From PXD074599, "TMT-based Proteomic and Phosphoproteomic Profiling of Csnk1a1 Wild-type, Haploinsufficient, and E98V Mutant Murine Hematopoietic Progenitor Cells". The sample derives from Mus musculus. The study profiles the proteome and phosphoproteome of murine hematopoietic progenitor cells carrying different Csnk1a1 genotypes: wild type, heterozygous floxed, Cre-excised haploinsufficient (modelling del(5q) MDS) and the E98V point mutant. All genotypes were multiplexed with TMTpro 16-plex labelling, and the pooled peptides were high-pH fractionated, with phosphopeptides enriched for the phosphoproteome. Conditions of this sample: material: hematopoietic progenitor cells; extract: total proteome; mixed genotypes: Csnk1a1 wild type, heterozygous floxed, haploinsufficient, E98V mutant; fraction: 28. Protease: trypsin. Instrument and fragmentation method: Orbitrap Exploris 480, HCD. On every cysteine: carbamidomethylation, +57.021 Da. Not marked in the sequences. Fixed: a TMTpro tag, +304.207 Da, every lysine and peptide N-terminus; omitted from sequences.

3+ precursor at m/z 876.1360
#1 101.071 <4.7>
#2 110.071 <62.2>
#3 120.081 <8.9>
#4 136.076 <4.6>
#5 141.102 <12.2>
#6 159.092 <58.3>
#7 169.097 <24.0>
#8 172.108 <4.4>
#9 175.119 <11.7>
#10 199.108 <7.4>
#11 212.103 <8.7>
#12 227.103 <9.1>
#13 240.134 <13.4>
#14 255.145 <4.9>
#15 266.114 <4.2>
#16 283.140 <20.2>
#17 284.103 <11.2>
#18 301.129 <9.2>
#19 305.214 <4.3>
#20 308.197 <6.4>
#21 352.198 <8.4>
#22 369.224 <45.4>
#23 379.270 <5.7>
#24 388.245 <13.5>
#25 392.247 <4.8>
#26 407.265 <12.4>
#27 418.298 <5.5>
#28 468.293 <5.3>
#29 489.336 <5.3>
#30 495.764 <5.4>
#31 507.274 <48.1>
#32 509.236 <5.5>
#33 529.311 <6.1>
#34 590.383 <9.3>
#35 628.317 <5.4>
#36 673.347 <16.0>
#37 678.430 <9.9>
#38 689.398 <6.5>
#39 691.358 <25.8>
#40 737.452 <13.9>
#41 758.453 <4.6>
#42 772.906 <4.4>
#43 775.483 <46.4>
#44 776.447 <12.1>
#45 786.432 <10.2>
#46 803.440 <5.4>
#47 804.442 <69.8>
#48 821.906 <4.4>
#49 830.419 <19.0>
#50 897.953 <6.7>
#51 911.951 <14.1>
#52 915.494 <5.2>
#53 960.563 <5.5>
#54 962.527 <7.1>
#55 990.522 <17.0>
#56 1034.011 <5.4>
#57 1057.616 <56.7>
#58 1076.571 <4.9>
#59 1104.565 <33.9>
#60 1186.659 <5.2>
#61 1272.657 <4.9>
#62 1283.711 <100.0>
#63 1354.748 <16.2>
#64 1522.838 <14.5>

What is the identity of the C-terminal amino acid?
Residue: arginine (R).

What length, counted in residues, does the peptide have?
22 residues.

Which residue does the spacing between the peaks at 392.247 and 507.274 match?
gap=115.027; residue=aspartate (D); residue mass=115.027

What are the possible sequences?
SDPSLWNPAAPEPGQPPLVPPR, probability 99%

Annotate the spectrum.
mz,ion
101.071,immonium Q
141.102,PA-CO internal
159.092,immonium W
169.097,PA internal
175.119,y1+
199.108,PE-CO internal
212.103,NP internal
227.103,PE internal
240.134,PAA internal
255.145,y2-NH3+
283.140,NPA internal
301.129,WN internal
305.214,intact tag
308.197,PPL internal
352.198,y3-NH3+
369.224,y3+
388.245,y7++
392.247,b1+
407.265,PPLV internal
468.293,y4+
507.274,b2+
509.236,PEPGQ internal
529.311,y10++
673.347,b4-H2O+
678.430,y6+
691.358,b4+
758.453,y7-NH3+
775.483,y7+
776.447,a5+
786.432,b5-H2O+
804.442,b5+
960.563,y9+
962.527,a6+
990.522,b6+
1057.616,y10+
1076.571,a7+
1104.565,b7+
1186.659,y11+
1272.657,b9+
1283.711,y12+
1354.748,y13+
1522.838,y15+